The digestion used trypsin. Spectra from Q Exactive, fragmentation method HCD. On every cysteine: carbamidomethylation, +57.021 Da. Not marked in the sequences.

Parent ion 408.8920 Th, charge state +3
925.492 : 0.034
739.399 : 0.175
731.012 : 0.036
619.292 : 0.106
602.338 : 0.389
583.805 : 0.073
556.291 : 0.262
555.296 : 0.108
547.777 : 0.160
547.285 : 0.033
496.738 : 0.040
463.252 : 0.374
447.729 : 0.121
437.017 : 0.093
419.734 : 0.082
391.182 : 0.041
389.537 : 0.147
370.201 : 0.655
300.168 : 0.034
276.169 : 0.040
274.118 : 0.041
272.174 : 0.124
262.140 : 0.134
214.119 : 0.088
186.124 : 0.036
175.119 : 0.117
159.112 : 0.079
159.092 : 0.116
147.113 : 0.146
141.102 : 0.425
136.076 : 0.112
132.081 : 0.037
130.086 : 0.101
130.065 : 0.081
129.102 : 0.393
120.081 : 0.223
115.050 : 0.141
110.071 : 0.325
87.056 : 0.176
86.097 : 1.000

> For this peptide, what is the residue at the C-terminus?
The residue is arginine (R).

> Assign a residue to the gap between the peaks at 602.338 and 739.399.
The gap amounts to 137.061; the matching residue is histidine (H) at residue mass 137.059.

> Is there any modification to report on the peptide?
Yes, it is modified: a diglycine remnant of ubiquitin on K8.

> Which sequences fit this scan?
  LWSVHGQK(gg)R (prob. 0.99)

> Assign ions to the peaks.
imm(L/I) (86.097) | y5++ (370.201) | y4 (602.338) | y7++ (463.252) | imm(H) (110.071) | y8++ (556.291) | y5 (739.399) | y8-NH3++ (547.777) | a2 (272.174) | y1 (175.119) | imm(W) (159.092) | y6++ (419.734) | int WS (274.118) | y7 (925.492) | b2 (300.168) | y8-H2O++ (547.285)

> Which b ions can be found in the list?
b2.

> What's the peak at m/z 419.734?
m/z 419.734 corresponds to y6++, i.e. the last 6 residues (VHGQKR), charge 2+.

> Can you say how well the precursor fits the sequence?
Theory gives m/z 408.8914; the error is then +1.5 ppm.

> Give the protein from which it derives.
Cell division control protein 45 homolog (Cdc45, Q9Z1X9), residues 302 to 310.